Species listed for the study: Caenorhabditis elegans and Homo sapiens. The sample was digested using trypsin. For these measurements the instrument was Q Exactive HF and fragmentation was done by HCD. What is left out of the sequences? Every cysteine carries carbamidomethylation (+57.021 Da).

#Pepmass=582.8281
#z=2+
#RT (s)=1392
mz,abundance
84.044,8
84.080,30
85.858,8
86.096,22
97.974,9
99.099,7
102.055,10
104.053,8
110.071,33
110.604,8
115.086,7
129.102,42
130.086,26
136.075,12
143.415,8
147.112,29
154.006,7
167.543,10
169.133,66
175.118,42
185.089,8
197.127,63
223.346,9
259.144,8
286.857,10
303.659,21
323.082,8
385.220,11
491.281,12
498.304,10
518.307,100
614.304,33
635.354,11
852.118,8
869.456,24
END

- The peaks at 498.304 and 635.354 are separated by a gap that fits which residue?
  The residue mass of histidine (H) is 137.059, which matches the gap of 137.050.

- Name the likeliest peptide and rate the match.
  VPVYAHITHK (near certain, 99%)

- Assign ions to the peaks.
  immonium K-NH3 at 84.080 | immonium L/I at 86.096 | immonium H at 110.071 | y1-H2O at 129.102 | y1-NH3 at 130.086 | immonium Y at 136.075 | y1 at 147.112 | a2 at 169.133 | b2 at 197.127 | y3 at 385.220 | y4 at 498.304 | y5 at 635.354 | y7 at 869.456

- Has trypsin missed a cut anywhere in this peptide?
  It has none.

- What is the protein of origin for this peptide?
  DDB1- and CUL4-associated factor 12 (DCAF12, Q5T6F0, Homo sapiens), residues 229 to 238.

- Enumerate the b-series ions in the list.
  b2.

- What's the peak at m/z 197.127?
  Ion b2 is the peak at m/z 197.127: the first 2 residues (VP), charge 1+.